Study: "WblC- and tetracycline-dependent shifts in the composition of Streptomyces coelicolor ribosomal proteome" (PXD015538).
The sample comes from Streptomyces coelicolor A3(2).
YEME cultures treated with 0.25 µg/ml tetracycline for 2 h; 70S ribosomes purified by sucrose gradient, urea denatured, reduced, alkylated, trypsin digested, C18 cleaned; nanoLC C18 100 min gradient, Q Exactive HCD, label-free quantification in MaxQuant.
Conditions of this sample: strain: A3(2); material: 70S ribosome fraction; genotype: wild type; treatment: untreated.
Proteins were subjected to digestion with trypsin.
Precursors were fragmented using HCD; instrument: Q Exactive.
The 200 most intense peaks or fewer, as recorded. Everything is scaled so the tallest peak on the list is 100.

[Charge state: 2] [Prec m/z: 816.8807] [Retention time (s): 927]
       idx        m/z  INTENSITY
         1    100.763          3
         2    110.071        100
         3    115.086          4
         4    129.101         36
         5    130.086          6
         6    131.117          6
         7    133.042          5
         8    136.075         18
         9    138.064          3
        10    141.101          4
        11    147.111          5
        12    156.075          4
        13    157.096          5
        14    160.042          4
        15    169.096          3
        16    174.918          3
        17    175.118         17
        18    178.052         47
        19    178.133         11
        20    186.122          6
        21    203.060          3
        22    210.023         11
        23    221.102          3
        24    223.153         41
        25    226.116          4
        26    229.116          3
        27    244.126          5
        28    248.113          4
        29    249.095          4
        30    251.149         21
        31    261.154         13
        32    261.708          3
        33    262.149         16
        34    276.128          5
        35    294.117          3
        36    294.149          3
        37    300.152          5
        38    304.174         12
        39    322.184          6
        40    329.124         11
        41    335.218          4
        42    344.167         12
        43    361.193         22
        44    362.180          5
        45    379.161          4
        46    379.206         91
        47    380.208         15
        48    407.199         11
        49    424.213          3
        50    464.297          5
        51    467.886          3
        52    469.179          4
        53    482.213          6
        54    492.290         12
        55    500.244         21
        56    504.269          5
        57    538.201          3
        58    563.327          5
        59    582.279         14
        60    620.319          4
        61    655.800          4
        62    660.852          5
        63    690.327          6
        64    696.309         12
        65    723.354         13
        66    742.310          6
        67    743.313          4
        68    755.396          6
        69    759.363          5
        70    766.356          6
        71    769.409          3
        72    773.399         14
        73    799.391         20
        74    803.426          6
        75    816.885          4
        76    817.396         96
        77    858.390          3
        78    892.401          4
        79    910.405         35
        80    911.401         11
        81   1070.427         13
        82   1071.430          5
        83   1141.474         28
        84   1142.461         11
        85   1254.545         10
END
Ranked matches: {"LQHIAC(+57.02)PAC(+57.02)GTYNK": "secure, 99%"}
Theoretical neutral mass: 1631.7548 Da | Share of listed intensity explained: 57% | Order not fixed by the main ion series: L1-Q2, P7-A8, G10-T11
Assigned peaks:
110.071 immonium H
129.101 y1-18
130.086 y1-17
133.042 immonium C(cam)
136.075 immonium Y
141.101 internal PA-28
147.111 y1
169.096 internal PA
223.153 internal HI-28
244.126 y2-17
251.149 internal HI
261.154 y2
322.184 internal HIA
329.124 internal AC(+57.02)P
361.193 b3-18
362.180 b3-17
379.206 b3
380.208 b3 M+1
424.213 y3
464.297 a4
482.213 internal HIAC(+57.02)
492.290 b4
563.327 b5
582.279 y5
696.309 y12(2+)
723.354 b6
742.310 y6
743.313 y6 M+1
892.401 y8-18
910.405 y8
911.401 y8 M+1
1070.427 y9
1071.430 y9 M+1
1141.474 y10
1254.545 y11